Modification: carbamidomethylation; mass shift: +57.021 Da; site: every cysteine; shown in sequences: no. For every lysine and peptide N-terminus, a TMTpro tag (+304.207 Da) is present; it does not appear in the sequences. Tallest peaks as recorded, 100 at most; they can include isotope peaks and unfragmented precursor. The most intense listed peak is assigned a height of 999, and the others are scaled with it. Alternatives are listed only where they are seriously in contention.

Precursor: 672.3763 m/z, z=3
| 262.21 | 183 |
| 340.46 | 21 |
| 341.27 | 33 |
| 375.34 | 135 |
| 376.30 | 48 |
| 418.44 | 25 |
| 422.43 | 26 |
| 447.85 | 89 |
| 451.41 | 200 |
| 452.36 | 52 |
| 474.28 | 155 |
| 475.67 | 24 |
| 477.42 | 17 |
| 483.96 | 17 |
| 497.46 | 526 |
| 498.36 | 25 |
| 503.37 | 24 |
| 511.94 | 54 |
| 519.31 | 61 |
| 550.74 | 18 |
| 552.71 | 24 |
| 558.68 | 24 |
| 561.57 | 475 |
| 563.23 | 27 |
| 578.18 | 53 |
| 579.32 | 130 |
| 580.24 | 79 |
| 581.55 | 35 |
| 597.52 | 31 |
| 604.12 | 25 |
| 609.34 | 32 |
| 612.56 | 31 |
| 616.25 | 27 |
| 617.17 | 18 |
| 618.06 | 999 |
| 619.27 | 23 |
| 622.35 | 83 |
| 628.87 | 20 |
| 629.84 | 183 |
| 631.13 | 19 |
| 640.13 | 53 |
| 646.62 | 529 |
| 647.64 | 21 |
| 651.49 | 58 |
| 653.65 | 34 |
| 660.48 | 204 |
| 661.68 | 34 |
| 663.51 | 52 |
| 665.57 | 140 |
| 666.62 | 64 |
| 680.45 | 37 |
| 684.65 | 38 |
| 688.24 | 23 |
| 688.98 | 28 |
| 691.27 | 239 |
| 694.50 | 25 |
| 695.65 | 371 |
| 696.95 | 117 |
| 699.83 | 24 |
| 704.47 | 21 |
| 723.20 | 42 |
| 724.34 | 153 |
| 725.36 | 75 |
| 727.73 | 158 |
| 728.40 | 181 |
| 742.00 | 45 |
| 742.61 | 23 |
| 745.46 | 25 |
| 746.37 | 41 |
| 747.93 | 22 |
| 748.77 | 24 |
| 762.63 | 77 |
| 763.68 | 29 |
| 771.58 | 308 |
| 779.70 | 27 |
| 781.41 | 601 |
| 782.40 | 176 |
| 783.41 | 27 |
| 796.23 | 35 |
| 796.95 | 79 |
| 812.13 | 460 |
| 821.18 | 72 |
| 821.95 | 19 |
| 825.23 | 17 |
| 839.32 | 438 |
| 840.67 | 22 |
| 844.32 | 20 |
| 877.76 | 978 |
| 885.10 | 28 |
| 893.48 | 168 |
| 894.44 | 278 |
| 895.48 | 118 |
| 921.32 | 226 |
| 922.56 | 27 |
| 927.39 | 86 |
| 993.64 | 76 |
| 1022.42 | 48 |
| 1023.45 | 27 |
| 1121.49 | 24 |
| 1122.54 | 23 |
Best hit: ITPYDVQLGYSVLSR, probability 0.99
Formula: C86[13C]7H148N20[15N]2O27 | Precursor error: +0.5 ppm | Intensity explained: 58% | Bonds covered: 10 of 14 | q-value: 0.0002 | Source protein: Midasin (MDN1, Q9NU22) | Residues: 2013-2027
Annotation:
262.21,y2
375.34,y3
376.30,y3 13C
447.85,y8++
474.28,y4
497.46,b6++
519.31,b2
561.57,y10++ or b7++
618.06,b8++
646.62,b9++
724.34,y6
725.36,y6 13C
727.73,b10++
771.58,b11++
781.41,y7
782.40,y7 13C
812.13,b12-H2O++
877.76,b13++
894.44,b5 or y8
921.32,b14++
993.64,b6

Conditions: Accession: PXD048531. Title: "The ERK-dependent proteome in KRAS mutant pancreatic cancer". The sample was obtained from Homo sapiens. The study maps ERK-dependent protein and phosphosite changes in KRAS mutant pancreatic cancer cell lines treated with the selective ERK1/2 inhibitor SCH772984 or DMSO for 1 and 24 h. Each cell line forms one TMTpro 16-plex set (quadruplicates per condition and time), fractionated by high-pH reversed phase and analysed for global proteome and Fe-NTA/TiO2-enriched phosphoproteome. The protein sample was treated with trypsin for digestion. Instrument = Orbitrap Fusion Lumos; fragmentation = CID. Fragments were measured at unit resolution, so match them within 0.5 m/z.